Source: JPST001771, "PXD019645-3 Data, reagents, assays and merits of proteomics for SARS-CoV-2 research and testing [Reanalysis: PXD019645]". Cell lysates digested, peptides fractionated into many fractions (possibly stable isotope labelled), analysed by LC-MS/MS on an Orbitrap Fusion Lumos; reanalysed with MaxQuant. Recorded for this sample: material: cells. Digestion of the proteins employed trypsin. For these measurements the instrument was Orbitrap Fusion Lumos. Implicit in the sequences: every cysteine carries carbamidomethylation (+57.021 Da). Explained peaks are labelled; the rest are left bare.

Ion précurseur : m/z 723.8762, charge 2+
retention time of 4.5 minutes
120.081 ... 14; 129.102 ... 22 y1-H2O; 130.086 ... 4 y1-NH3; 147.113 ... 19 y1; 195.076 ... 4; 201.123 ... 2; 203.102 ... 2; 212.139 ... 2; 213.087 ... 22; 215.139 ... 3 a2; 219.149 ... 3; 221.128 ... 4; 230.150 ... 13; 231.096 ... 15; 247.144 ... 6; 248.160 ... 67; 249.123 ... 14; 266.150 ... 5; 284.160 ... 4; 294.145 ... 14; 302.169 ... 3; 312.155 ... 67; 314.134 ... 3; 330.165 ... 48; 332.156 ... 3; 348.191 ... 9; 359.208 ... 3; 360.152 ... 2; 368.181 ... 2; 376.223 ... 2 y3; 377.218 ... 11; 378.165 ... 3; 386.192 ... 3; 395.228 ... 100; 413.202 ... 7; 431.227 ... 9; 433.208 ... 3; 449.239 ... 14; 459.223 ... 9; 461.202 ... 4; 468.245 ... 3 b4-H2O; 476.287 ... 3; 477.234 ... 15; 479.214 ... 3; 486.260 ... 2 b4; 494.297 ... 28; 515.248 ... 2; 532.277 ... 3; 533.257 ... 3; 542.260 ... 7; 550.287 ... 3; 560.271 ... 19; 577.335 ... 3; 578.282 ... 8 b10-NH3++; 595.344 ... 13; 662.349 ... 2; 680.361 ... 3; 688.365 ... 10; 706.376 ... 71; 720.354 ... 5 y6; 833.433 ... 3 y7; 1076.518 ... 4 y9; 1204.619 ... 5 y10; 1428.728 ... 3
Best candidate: ELKDQLSEQTQK
Certainty: very likely
PTMs: none
Precursor mass error: +1.1 ppm
Backbone bonds with an ion: 7 of 11
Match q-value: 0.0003
Observed mass: 1445.738 Da
Order not fixed by the main ion series: E1-L2, S7-Q9, T10-Q11